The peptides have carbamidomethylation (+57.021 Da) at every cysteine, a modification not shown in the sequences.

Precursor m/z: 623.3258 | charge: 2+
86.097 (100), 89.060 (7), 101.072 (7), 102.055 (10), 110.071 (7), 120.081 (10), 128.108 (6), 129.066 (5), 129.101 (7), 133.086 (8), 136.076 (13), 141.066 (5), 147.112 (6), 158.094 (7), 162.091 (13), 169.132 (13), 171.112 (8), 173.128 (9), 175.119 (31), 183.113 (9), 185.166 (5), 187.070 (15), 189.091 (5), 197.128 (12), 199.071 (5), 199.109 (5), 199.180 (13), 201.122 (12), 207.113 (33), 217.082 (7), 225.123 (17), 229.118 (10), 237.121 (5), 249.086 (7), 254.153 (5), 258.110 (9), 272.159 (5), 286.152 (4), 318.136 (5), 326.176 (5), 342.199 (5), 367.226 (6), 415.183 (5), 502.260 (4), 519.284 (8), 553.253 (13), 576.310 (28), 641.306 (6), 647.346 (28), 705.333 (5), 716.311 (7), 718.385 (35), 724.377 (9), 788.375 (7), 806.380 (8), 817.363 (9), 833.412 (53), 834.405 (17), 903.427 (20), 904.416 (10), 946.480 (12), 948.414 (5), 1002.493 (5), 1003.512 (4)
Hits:
  ADLIDAAGSSLGR	99%
Modifications: none
Monoisotopic mass: 1244.6361 Da
Precursor error: +0.8 ppm
Share of listed intensity explained: 54%
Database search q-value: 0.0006
Residues whose order the peaks leave open: A1-D2, S9-G12
Fragment assignments:
* 175.119 = y1
* 519.284 = y5
* 576.310 = y6
* 647.346 = y7
* 718.385 = y8
* 833.412 = y9
* 946.480 = y10
* 187.070 = b2
* 158.094 = y1-NH3
* 502.260 = y5-NH3
* 272.159 = a3
* 101.072 = internal AG-CO
* 129.066 = internal AG
* 171.112 = internal LG
* 173.128 = internal SL-CO
* 183.113 = internal SL-H2O
* 201.122 = internal SL
* 229.118 = internal DL
* 258.110 = internal DAA
* 342.199 = internal DLI
* 86.097 = imm L/I
* 834.405 = y9 isotope

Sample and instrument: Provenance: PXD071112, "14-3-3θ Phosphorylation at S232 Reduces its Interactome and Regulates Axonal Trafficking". Sample organism: Mus musculus. Sample conditions: material: cerebral cortex; genotype: Cre control; sex: male; time: 3 months of age; extract: anti-14-3-3θ immunoprecipitation. Digest: trypsin. Acquisition: HCD on LTQ Orbitrap Velos.